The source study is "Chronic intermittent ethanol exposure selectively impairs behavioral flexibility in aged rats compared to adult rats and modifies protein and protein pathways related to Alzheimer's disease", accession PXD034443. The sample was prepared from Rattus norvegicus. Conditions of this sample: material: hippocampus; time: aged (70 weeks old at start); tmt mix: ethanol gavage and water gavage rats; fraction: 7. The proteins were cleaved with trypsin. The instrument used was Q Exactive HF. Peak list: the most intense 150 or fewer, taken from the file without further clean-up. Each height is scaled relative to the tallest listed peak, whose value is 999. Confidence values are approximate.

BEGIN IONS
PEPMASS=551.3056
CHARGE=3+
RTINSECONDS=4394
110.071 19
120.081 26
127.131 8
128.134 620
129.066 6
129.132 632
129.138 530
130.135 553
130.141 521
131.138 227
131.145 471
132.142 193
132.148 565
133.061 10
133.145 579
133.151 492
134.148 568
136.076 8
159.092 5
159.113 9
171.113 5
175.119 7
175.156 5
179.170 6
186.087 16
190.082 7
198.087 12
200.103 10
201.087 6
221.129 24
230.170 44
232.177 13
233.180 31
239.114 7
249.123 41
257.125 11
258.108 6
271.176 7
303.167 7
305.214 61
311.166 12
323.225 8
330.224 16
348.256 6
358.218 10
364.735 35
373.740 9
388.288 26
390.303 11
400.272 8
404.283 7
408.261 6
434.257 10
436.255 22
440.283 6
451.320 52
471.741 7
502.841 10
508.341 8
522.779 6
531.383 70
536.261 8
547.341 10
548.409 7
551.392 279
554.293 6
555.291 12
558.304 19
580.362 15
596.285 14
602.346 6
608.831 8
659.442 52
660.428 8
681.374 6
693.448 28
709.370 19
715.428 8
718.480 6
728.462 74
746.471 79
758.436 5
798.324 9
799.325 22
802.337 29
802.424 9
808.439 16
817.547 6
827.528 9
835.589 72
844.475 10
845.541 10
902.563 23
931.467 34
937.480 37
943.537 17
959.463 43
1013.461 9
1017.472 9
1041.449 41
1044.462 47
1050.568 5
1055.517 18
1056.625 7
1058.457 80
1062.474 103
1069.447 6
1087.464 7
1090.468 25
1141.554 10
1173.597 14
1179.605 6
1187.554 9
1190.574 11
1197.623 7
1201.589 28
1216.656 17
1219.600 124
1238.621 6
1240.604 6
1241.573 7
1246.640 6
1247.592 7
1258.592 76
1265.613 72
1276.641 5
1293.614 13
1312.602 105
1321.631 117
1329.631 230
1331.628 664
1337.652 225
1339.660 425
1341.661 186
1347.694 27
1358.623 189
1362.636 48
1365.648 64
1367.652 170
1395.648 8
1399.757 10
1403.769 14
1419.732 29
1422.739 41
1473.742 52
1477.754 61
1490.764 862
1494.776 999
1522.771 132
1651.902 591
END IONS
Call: no confident match
Neutral mass: 1650.895 Da